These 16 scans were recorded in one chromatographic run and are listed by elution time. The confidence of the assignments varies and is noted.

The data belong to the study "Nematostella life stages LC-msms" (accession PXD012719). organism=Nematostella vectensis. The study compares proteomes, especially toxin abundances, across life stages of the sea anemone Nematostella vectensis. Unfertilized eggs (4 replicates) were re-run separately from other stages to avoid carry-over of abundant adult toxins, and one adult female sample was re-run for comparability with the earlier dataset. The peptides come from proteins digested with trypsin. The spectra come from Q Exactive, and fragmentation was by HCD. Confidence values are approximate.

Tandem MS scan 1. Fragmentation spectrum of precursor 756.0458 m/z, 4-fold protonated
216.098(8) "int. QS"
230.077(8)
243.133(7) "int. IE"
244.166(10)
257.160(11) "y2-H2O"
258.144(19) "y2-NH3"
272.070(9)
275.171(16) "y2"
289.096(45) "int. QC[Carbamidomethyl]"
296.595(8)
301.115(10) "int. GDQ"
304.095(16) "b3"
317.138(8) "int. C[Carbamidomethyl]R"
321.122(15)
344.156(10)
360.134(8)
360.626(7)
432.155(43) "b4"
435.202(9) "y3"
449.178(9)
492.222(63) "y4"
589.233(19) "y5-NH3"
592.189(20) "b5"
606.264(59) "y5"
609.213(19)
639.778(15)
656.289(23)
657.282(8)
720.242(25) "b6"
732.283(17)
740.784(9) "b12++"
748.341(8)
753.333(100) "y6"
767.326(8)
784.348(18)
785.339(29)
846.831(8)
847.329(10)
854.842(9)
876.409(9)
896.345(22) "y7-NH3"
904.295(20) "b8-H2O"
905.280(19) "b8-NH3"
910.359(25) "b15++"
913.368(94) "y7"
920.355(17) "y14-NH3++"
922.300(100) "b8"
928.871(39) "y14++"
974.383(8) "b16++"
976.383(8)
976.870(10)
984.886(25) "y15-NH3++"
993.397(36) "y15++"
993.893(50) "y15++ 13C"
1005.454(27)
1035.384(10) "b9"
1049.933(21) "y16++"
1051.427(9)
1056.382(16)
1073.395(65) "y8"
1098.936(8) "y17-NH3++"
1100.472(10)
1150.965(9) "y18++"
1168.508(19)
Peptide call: MGDQC[Carbamidomethyl]QSDIEC[Carbamidomethyl]RPNQQC[Carbamidomethyl]C[Carbamidomethyl]FNGC[Carbamidomethyl]QK picked at isotope +1, probability 99%
Organism: Nematostella vectensis
Stretches of unproven order: M1-D3, S7-D8, C11-R12, P13-Q15, Q23-K24

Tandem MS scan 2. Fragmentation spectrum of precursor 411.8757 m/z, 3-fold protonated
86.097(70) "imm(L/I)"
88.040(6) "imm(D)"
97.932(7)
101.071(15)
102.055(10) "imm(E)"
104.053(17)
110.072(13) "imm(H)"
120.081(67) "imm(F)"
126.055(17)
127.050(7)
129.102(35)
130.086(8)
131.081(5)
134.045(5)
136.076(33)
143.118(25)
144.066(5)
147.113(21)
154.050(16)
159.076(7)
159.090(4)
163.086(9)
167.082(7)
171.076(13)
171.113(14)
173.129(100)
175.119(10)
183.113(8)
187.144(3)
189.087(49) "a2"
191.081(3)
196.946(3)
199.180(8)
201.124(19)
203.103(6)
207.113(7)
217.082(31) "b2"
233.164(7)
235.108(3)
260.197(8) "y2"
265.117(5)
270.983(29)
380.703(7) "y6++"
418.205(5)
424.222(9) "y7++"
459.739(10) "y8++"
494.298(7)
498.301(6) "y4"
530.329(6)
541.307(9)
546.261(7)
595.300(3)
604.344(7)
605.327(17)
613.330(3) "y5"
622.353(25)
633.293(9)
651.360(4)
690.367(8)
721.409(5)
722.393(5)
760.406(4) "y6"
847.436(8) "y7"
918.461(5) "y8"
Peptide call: SEVASFDHTKL, probability 90%
Organism: Nematostella vectensis
Termini: one end was not made by the enzyme
Stretches of unproven order: S1-E2, H8-T9, K10-L11

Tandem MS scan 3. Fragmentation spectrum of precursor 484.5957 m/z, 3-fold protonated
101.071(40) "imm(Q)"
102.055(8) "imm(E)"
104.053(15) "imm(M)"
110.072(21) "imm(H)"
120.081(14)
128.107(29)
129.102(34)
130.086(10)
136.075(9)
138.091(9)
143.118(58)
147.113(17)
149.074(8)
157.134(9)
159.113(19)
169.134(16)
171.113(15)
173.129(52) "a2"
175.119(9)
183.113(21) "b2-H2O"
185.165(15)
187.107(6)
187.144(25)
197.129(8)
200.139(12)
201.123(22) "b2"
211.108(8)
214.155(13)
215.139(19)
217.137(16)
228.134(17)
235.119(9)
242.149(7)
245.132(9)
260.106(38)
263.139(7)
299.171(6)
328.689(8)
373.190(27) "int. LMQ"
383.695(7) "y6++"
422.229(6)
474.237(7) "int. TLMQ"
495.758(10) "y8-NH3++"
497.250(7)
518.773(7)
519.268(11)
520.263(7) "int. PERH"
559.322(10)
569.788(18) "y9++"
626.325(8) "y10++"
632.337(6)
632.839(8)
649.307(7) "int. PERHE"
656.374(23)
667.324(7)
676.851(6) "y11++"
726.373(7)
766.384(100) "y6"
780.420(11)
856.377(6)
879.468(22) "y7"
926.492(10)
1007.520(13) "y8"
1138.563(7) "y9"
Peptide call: VTLMQIPERHEV, probability 99%
Organism: Nematostella vectensis
Termini: one end was not made by the enzyme
Stretches of unproven order: P7-V12

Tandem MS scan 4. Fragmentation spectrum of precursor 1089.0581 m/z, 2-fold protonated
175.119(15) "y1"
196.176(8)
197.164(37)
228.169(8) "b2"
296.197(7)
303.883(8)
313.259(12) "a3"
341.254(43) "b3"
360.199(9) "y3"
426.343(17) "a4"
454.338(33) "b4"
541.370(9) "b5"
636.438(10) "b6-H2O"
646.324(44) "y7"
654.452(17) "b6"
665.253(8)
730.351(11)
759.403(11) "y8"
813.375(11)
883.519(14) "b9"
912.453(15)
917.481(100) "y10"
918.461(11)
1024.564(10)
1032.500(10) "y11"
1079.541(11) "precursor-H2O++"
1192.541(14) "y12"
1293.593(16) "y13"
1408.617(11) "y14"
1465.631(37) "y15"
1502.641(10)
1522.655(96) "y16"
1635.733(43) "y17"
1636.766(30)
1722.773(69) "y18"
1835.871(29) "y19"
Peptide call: KVIISLGGDTC[Carbamidomethyl]DGTLGSAANAR picked at isotope +1, probability 99%
Organism: Nematostella vectensis
Stretches of unproven order: K1-V2, G13-T14, G16-A19, N20-A21

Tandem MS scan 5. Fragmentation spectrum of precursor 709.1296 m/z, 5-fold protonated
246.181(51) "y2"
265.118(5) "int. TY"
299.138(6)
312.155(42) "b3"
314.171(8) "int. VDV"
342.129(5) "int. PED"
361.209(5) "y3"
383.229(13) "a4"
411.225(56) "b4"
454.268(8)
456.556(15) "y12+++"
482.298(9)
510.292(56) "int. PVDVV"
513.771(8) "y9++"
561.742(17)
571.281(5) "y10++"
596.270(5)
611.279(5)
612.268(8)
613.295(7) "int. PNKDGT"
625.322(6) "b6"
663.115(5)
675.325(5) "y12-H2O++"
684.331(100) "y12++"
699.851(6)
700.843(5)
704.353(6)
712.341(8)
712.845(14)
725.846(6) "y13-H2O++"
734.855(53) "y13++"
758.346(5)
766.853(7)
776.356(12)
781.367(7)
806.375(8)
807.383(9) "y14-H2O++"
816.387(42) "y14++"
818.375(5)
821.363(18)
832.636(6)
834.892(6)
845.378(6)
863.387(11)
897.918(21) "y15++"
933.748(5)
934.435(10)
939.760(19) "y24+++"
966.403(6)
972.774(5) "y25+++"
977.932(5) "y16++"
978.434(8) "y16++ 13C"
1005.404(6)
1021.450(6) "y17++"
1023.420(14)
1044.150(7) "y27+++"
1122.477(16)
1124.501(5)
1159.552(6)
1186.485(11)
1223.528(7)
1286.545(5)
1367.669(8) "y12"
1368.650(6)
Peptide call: DVPVDVVPNKDGTYSC[Carbamidomethyl]YYTPEDEGRHSVDVK picked at isotope +1, probability 75%; or DVPVDVVPN[Deamidated]KDGTYSC[Carbamidomethyl]YYTPEDEGRHSVDVK, probability 15%; or anything else, probability 10%
A deamidated peptide is hard to tell from a heavier isotope of the unmodified one.
Organism: Nematostella vectensis

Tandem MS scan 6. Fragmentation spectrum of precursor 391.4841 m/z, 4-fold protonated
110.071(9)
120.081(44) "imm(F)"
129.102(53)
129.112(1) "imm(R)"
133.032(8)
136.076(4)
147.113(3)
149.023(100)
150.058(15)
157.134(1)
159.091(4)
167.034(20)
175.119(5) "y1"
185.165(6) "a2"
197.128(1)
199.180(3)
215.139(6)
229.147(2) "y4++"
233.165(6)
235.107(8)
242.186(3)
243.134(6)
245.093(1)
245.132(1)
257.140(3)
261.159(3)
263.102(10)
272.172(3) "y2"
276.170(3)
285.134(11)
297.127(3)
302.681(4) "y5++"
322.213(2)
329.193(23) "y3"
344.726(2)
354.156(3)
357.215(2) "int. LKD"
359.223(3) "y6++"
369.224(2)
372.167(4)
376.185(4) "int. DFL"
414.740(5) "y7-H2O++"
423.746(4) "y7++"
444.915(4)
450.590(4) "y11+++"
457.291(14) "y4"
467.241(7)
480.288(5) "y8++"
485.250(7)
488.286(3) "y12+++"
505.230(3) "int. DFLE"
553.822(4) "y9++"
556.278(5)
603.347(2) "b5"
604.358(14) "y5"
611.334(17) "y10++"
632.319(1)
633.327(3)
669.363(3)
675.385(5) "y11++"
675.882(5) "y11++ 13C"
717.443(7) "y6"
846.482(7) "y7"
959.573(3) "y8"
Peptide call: VLKDFLEIFKGPR picked at isotope +1, probability 99%
Organism: Nematostella vectensis
Stretches of unproven order: none

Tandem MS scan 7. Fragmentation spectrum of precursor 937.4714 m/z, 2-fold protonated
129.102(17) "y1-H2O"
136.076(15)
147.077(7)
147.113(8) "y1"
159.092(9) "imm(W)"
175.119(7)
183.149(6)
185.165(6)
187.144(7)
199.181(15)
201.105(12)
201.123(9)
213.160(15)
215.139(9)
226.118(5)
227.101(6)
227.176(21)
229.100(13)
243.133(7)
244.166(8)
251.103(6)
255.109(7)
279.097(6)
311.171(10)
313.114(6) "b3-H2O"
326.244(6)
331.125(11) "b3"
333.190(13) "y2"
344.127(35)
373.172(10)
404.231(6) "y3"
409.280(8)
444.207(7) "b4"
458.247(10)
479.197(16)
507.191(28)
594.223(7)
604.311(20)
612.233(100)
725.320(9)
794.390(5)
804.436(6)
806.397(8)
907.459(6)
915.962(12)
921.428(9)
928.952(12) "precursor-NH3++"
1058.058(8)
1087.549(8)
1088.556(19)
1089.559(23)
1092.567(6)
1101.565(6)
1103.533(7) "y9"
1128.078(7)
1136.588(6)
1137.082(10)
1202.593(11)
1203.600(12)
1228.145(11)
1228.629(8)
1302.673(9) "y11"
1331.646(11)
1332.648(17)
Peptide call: [Carbamyl]-ASEIQAKEDEVVQAWK, probability 40%; or anything else, probability 60%

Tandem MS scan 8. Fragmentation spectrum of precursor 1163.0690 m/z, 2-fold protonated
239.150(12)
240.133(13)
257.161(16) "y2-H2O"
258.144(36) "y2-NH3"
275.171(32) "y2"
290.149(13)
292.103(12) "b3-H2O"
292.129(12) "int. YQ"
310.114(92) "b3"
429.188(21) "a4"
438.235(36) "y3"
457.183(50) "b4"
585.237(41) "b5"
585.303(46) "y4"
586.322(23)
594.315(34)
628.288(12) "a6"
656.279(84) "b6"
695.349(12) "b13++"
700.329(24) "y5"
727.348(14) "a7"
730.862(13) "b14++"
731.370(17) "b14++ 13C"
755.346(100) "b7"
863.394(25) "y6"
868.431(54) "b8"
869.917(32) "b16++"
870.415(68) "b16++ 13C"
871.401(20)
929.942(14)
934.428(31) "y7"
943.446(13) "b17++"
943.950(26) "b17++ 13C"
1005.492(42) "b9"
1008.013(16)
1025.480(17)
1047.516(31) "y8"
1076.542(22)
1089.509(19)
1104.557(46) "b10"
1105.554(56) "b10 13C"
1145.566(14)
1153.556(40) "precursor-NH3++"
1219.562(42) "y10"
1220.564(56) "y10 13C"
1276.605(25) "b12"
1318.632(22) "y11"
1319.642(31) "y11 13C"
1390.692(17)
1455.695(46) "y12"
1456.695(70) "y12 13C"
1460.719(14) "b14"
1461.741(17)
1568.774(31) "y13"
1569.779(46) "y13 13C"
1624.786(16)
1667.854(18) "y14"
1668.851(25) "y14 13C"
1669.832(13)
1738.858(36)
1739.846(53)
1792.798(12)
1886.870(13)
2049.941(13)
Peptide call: DGHFQAVIHVGDLAYDFYQK picked at isotope +2, probability 99%
Organism: Nematostella vectensis
Stretches of unproven order: D1-H3, G11-D12, Q19-K20

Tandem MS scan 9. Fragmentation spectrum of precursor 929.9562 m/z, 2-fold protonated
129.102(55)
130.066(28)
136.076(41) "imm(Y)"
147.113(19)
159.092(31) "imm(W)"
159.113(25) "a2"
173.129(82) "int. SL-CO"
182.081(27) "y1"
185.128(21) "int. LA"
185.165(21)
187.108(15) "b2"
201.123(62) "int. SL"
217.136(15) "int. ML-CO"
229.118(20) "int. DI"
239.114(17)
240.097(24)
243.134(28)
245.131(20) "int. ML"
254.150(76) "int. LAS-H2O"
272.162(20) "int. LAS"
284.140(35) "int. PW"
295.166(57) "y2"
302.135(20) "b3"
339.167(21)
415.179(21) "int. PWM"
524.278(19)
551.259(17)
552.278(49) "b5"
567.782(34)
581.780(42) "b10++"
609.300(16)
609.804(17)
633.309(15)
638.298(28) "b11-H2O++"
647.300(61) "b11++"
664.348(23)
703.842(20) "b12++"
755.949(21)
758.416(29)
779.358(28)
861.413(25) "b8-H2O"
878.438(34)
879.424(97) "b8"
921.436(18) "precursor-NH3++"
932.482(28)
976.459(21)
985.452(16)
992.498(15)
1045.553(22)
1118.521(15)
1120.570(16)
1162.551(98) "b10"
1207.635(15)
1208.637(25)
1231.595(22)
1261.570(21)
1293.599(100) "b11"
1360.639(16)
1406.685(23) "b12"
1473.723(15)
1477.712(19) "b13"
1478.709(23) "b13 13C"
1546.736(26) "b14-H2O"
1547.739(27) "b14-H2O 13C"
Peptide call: SVDIHPTEPWMLASLY, probability 99%
Organism: Nematostella vectensis
Termini: one end was not made by the enzyme
Stretches of unproven order: S1-V2, I4-H5, P6-E8, P9-W10

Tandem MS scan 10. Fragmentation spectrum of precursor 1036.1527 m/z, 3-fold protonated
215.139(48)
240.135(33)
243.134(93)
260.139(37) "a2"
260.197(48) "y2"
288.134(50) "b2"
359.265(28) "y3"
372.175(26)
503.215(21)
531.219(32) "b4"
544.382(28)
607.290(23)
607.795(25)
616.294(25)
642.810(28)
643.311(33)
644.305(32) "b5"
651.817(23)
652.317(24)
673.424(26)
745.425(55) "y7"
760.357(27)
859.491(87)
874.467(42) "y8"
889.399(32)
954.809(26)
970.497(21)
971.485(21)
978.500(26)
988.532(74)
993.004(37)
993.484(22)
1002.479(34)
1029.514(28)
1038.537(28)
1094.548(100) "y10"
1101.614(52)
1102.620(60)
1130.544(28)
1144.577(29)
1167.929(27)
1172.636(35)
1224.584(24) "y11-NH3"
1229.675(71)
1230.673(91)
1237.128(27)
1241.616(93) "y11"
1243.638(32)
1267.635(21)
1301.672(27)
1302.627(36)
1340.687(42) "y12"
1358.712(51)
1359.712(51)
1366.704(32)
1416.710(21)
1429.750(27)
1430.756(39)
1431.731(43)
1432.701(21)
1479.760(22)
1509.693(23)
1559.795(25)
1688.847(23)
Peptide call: TWQDIFDGKSDTN[Deamidated]WAVFGYEGNTNVLK, probability 80%; or TWQDIFDGKSDTNWAVFGYEGNTNVLK picked at isotope +1, probability 5%
A deamidated peptide is hard to tell from a heavier isotope of the unmodified one.
Organism: Nematostella vectensis

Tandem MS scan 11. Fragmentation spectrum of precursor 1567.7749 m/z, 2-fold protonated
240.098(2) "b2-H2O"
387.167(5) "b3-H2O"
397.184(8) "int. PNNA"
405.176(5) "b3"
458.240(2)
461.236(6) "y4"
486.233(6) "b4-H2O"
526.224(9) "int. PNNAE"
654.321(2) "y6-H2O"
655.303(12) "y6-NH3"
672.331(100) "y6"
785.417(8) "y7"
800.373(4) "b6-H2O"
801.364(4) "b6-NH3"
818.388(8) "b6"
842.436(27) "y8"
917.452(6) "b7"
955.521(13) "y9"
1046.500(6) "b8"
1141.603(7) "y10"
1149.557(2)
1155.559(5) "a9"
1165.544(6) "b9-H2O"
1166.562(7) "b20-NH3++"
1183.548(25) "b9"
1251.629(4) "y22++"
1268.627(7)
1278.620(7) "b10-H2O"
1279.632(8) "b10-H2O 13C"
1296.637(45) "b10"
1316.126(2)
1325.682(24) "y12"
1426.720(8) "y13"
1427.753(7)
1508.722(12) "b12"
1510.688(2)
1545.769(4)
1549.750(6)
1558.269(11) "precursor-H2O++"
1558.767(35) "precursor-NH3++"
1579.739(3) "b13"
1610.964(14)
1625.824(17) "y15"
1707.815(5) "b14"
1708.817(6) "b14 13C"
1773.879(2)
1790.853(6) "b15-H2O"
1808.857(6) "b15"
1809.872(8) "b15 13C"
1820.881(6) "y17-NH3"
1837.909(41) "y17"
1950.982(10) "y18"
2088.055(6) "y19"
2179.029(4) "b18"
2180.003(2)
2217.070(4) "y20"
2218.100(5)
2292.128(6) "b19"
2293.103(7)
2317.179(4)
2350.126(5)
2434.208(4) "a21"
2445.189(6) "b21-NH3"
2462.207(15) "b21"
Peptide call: EQFVQWVEHLPDAQTPSWLGLPNNAEK picked at isotope +1, probability 99%
Stretches of unproven order: E1-F3, V4-Q5, P11-D12, P16-S17, P22-N23, N24-K27

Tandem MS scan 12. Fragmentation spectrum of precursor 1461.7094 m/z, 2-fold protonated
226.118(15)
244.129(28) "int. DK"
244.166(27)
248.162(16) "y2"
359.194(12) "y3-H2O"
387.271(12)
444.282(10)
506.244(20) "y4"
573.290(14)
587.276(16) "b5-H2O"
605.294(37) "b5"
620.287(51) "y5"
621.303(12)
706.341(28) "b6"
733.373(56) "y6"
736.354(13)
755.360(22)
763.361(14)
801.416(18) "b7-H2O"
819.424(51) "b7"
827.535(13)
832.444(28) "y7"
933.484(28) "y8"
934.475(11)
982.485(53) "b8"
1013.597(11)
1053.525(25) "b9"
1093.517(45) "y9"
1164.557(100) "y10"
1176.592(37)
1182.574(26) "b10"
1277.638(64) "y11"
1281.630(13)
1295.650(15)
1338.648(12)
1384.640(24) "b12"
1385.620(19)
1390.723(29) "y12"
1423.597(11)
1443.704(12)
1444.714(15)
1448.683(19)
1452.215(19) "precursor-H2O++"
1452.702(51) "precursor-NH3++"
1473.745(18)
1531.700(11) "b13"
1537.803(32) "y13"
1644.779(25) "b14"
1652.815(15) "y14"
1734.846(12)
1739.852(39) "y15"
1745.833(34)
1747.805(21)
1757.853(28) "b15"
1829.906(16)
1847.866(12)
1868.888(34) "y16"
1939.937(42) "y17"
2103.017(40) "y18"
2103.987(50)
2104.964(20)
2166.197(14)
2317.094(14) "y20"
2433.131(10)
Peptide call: FVDKDTLYAESDFIIAC[Carbamidomethyl]TVLNEETK picked at isotope +1, probability 99%
Organism: Nematostella vectensis
Stretches of unproven order: F1-D5, T24-K25

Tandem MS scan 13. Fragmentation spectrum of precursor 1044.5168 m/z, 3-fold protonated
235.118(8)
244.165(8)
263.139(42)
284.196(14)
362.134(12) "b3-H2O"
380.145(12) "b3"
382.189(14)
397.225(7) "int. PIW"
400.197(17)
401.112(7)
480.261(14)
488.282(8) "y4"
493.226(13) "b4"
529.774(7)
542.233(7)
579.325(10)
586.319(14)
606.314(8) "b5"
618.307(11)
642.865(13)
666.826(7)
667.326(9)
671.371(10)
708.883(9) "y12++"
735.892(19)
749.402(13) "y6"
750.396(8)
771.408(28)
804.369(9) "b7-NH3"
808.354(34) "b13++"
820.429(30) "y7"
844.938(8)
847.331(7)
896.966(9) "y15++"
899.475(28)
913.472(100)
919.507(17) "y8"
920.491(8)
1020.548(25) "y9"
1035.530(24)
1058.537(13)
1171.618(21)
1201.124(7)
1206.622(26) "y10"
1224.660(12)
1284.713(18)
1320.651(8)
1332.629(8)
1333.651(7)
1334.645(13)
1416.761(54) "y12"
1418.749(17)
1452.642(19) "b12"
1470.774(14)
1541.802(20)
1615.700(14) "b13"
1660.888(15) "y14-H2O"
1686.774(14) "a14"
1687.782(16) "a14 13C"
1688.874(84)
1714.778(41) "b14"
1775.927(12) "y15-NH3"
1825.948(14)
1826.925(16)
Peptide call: DTYLLSQMDRDNYVPIWTVANFNQVK picked at isotope +1, probability 99%
Organism: Nematostella vectensis
Stretches of unproven order: D1-Y3, S6-D11, P15-I16, N21-F22, N23-K26

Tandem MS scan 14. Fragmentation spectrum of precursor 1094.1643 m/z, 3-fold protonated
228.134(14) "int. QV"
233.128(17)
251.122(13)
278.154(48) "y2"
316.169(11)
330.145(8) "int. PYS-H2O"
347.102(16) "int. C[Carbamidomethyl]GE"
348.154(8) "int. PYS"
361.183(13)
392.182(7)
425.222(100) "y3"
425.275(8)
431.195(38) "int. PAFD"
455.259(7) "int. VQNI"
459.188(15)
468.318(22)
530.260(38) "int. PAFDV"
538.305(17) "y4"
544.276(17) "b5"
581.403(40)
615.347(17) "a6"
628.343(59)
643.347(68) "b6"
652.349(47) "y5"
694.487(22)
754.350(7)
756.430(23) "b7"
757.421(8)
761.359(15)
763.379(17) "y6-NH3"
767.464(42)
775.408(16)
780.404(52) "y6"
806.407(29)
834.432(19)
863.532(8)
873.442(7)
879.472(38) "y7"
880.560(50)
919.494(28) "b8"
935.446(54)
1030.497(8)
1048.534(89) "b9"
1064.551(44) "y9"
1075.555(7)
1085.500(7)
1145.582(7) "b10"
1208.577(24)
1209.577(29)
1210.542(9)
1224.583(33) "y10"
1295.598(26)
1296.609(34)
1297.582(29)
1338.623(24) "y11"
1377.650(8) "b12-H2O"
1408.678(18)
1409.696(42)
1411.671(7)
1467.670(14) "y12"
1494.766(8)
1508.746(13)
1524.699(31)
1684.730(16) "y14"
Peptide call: IPAFDVLYEPYSEAC[Carbamidomethyl]GENC[Carbamidomethyl]GQVQNIFMK picked at isotope +1, probability 99%
Organism: Nematostella vectensis
Stretches of unproven order: I1-D5, Y11-A14, C15-G16, G20-Q21, M27-K28

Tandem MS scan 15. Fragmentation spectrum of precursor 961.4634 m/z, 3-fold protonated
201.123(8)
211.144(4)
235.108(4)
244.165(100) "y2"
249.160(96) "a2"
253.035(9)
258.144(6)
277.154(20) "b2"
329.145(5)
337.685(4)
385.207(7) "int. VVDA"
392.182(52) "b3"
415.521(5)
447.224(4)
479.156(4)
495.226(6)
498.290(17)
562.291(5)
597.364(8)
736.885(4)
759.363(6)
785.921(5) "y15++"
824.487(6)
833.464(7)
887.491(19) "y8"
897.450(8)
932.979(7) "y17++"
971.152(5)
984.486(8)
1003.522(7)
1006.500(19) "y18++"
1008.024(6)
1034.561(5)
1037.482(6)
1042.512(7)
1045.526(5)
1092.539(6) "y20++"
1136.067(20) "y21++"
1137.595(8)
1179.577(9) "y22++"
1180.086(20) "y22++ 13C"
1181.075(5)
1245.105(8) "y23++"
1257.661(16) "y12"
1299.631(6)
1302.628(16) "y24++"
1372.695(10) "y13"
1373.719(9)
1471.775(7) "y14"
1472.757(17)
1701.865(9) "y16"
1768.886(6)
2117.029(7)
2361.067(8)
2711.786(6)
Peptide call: YIDMSSTAFYMVVDAAIDAITSRDPK picked at isotope +2, probability 99%
Organism: Nematostella vectensis
Stretches of unproven order: Y1-I2, T7-A8, A15-D18, A19-D24, P25-K26

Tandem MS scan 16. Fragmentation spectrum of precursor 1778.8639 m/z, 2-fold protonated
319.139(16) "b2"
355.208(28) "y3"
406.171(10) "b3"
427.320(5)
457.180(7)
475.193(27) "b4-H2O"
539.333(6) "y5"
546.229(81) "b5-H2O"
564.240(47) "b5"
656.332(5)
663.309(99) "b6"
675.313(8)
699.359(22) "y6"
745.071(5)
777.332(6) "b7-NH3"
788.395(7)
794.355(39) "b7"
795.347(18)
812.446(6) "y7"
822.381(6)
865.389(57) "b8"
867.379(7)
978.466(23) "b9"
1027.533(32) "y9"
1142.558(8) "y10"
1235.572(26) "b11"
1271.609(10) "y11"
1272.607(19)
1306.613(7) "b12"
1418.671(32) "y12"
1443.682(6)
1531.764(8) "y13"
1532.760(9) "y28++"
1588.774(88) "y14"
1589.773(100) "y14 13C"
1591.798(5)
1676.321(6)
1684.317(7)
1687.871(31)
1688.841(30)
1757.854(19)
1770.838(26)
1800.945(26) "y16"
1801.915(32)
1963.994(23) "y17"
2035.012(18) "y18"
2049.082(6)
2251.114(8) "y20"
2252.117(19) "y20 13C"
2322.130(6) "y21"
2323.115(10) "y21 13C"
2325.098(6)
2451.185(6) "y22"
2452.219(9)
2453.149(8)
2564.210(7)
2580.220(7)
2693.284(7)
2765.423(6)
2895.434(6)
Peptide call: [Carbamyl]-FQSSAVMALQEASEAYLVGLFEDTNLC[Carbamidomethyl]AIHAK, probability 90%
Stretches of unproven order: F1-Q2, S13-E14, L17-V18, T24-N25, A28-I29, H30-K32